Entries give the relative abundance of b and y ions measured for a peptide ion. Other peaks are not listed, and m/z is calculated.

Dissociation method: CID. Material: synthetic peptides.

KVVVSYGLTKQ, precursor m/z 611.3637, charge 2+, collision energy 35
1093.625: 54 y10+
1075.651: 83 b10+
994.557: 100 y9+
947.556: 68 b9+
895.488: 62 y8+
846.508: 42 b8+
796.420: 89 y7+
733.424: 7 b7+
709.388: 33 y6+
676.403: 22 b6+
547.316: 16 y10++
546.325: 37 y5+
538.329: 18 b10++
513.340: 15 b5+
497.782: 3 y9++
489.303: 8 y4+
474.282: 3 b9++
448.248: 1 y8++
426.307: 38 b4+
398.714: 8 y7++
376.219: 16 y3+
367.216: 1 b7++
327.239: 18 b3+
275.171: 17 y2+
257.173: 4 b5++
228.171: 10 b2+

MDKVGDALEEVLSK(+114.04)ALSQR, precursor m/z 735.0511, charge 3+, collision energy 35
1387.677: 1 b13+
1300.645: 4 b12+
1187.561: 5 b11+
1115.653: 1 y9+
1088.493: 3 b10+
1036.553: 2 y18++
1016.585: 8 y8+
1015.017: 4 b18++
979.039: 6 y17++
959.450: 3 b9+
950.988: 3 b17++
914.992: 6 y16++
907.472: 15 b16++
903.501: 14 y7+
865.458: 16 y15++
850.930: 8 b15++
836.947: 3 y14++
830.408: 3 b8+
816.469: 26 y6+
815.411: 26 b14++
779.433: 3 y13++
717.324: 100 b7+
694.342: 2 b13++
687.373: 3 y11++
650.826: 2 b12++
646.286: 5 b6+
622.852: 4 y10++
594.284: 2 b11++
574.331: 24 y5+
558.330: 3 y9++
544.750: 2 b10++
531.260: 2 b5+
508.796: 3 y8++
503.294: 15 y4+
474.238: 7 b4+
452.254: 4 y7++
408.738: 3 y6++
390.210: 21 y3+
375.170: 2 b3+
359.165: 2 b7++
303.178: 4 y2+

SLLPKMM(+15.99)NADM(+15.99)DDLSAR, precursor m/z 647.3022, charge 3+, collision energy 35
1009.425: 1 y9+
1002.511: 2 b9+
938.388: 4 y8+
931.474: 1 b8+
883.394: 2 b16++
870.392: 24 y15++
823.361: 6 y7+
813.850: 100 y14++
804.359: 2 b14++
747.817: 2 b13++
690.304: 2 b12++
676.326: 5 y6+
635.756: 6 y11++
632.790: 5 b11++
562.238: 17 y10++
561.299: 4 y5+
559.273: 3 b10++
505.216: 5 y9++
501.759: 3 b9++
469.698: 5 y8++
446.272: 3 y4+
412.184: 1 y7++
333.188: 2 y3+
314.207: 9 b3+
201.123: 5 b2+

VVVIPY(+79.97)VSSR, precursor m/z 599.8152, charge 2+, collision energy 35
1000.486: 13 y8+
937.479: 2 b8+
901.418: 44 y7+
788.334: 100 y6+
691.281: 1 y5+
550.281: 2 y9++
508.349: 1 b5+
500.747: 7 y8++
451.213: 19 y7++
411.297: 30 b4+
394.671: 14 y6++
298.213: 33 b3+
199.144: 10 b2+

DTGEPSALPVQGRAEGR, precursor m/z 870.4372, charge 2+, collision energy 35
1508.734: 6 b15+
969.522: 4 y9+
812.924: 100 y16++
771.352: 2 b8+
762.400: 5 y15++
669.368: 44 y13++
541.807: 2 y10++
485.265: 1 y9++
432.220: 1 y4+

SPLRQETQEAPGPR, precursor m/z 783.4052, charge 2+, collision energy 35
1391.691: 4 b13+
1294.639: 8 b12+
1237.617: 2 b11+
1140.564: 62 b10+
1112.533: 32 y10+
1069.527: 100 b9+
984.474: 11 y9+
940.485: 10 b8+
855.432: 46 y8+
812.426: 3 b7+
754.384: 12 y7+
739.889: 15 y13++
711.378: 35 b6+
696.349: 3 b13++
691.363: 16 y12++
634.821: 14 y11++
626.326: 13 y6+
619.312: 2 b11++
582.336: 5 b5+
535.267: 3 b9++
497.283: 89 y5+
454.277: 12 b4+
426.246: 38 y4+
329.193: 2 y3+
298.176: 3 b3+
272.172: 4 y2+

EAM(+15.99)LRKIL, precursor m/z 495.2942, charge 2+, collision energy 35
858.487: 2 b7+
789.502: 4 y6+
745.403: 22 b6+
642.466: 10 y5+
617.308: 4 b5+
529.382: 8 y4+
430.773: 27 y7++
429.747: 100 b7++
395.254: 12 y6++
373.281: 6 y3+
348.122: 2 b3+
245.186: 10 y2+

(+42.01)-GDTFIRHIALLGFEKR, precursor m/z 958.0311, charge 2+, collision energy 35
1740.943: 12 b15+
1612.848: 11 b14+
1483.806: 2 b13+
1336.737: 1 b12+
1279.716: 4 b11+
1183.695: 15 y10+
1166.632: 5 b10+
1053.548: 2 b9+
1046.636: 5 y9+
982.510: 2 b8+
933.552: 6 y8+
908.515: 2 y15++
870.975: 2 b15++
869.426: 3 b7+
862.515: 3 y7+
851.002: 100 y14++
806.928: 1 b14++
800.478: 6 y13++
749.430: 2 y6+
732.367: 6 b6+
668.872: 2 b12++
636.346: 3 y5+
583.819: 3 b10++
576.266: 1 b5+
527.277: 2 b9++
463.182: 2 b4+
303.214: 5 y2+